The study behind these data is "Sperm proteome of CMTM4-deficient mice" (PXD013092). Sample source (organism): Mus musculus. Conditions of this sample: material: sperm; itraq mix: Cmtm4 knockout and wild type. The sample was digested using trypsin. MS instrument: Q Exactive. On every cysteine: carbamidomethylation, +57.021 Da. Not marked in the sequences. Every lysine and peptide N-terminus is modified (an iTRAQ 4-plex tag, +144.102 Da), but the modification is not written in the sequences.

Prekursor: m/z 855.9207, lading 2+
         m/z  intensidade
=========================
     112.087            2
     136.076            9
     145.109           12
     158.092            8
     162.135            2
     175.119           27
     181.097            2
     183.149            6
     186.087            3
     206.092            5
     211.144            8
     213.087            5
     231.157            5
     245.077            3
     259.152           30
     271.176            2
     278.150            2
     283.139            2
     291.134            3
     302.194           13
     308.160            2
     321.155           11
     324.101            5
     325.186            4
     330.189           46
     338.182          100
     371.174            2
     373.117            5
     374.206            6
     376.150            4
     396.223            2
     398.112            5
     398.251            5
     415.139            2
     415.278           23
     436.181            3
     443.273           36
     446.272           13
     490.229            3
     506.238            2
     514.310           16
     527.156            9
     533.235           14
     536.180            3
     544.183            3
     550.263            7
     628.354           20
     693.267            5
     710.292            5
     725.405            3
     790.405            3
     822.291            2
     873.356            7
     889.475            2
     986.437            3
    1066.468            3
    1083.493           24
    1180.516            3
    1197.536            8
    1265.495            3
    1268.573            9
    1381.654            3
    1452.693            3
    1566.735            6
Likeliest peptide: NALANPLYCPDYR, probability 99%
Modifications: only the fixed ones | Chemical formula: C73[13C]3H115N20[15N]O22S | Calculated monoisotopic mass: 1709.8317 Da | Mass error: -2.8 ppm | Matched intensity: 86% | Cleavages seen: 11 of 12 | Residues whose order the peaks leave open: P10-D11
Annotation:
175.119	y1 +R
338.182	y2 +Y
550.263	y4 +PD
710.292	y5 +C
873.356	y6 +Y
986.437	y7 +L
1083.493	y8 +P
1197.536	y9 +N
1268.573	y10 +A
1381.654	y11 +L
1452.693	y12 +A
259.152	b1 +N
330.189	b2 +A
443.273	b3 +L
514.310	b4 +A
628.354	b5 +N
725.405	b6 +P
158.092	y1-NH3
321.155	y2-NH3
436.181	y3-NH3
533.235	y4-NH3
693.267	y5-NH3
1066.468	y8-NH3
1180.516	y9-NH3
231.157	a1
302.194	a2
415.278	a3
183.149	internal PL-CO
186.087	internal AN
211.144	internal PL
213.087	internal PD
283.139	internal ANP
324.101	internal YC
325.186	internal NPL
373.117	internal CPD
374.206	internal PLY
376.150	internal PDY
396.223	internal LANP
536.180	internal YCPD
112.087	immonium R-NH3
136.076	immonium Y
145.109	cleaved tag